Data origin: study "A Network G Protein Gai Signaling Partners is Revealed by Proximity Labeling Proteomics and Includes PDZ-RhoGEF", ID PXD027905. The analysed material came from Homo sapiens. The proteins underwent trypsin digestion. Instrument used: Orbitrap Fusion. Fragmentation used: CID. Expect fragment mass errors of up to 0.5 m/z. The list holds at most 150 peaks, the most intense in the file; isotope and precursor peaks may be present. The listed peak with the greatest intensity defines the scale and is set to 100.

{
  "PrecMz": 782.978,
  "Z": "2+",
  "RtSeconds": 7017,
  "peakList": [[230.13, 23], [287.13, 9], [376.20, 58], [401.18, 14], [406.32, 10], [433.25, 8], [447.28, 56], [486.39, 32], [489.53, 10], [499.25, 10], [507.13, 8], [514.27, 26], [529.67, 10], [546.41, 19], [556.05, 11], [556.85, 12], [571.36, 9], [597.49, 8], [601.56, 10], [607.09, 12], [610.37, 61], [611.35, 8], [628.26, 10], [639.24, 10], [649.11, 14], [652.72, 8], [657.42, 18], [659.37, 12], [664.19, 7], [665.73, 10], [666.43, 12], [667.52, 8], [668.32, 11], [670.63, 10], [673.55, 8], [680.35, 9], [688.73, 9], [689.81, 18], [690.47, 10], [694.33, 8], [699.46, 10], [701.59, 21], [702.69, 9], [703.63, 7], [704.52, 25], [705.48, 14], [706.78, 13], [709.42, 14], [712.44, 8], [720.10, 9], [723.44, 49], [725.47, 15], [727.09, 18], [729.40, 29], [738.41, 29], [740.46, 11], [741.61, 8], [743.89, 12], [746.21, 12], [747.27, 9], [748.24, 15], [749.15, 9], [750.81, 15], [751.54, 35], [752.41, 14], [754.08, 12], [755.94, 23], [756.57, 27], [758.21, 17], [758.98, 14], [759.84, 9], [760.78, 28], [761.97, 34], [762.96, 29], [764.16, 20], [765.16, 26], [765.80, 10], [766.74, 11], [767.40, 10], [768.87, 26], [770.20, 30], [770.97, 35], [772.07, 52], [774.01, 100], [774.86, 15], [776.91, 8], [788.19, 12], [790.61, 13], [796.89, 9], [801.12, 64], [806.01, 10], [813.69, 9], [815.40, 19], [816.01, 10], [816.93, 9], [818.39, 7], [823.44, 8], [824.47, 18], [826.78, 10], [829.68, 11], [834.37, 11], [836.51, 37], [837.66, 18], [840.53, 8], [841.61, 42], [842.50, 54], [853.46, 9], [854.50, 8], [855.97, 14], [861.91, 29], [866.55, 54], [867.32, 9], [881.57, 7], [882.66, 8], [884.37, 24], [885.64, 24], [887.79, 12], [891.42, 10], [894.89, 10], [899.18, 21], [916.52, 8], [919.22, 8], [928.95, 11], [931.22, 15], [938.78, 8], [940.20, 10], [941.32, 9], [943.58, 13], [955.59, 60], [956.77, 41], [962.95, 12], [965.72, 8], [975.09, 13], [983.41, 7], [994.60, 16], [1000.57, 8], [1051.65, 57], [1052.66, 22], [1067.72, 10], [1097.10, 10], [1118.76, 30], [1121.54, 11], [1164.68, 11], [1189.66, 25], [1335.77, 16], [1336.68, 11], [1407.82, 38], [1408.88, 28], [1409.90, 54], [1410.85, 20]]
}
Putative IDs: {"(tmt)-GGGIGGTILYAK(tmt)": 0.99}
PTMs: a TMT 6/10/11-plex tag on the N-terminus and a TMT 6/10/11-plex tag on K12; Formula: C66[13C]8H123N15[15N]2O19; Monoisotopic mass: 1563.9390 Da; Backbone bonds with an ion: 9 of 11; Protein's organism: Homo sapiens; Measured neutral mass: 1563.941 Da; Specificity: one end was not made by the enzyme; Order not shown by the fragments: G6-T7
Fragment matches: {"376.20": "y1", "447.28": "y2", "610.37": "y3", "723.44": "y4", "836.51": "y5", "994.60": "y7", "1051.65": "y8", "1164.68": "y9", "287.13": "b1", "401.18": "b3", "514.27": "b4", "571.36": "b5", "729.40": "b7", "842.50": "b8", "955.59": "b9", "1118.76": "b10", "1189.66": "b11", "818.39": "y5-H2O", "712.44": "b7-NH3", "824.47": "b8-H2O", "774.01": "p-H2O++", "837.66": "y5 isotope", "956.77": "b9 isotope", "1052.66": "y8 isotope"}